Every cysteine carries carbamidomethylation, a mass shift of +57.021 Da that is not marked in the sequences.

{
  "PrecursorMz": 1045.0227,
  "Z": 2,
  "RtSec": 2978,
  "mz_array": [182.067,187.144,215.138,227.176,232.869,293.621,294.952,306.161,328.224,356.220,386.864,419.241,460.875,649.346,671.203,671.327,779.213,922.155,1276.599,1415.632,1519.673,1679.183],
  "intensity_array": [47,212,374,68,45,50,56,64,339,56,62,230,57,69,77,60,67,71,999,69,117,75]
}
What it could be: {"TLLLEDQPTGENEMVIMR": "probable"}
Modifications: none; Monoisotopic mass: 2088.0231 Da; Precursor error: +3.7 ppm; Cleavages seen: 7 of 17; Taxon: Homo sapiens
Assigned peaks: y_11 1276.599 | b_2 215.138 | b_3 328.224 | y_3 419.241 | a_2 187.144 | y_13 1519.673 | y_5 649.346 | int(LL) 227.176 | y_2 306.161 | int(LLE) 356.220

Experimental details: Derived from Homo sapiens. Fragmentation technique: HCD.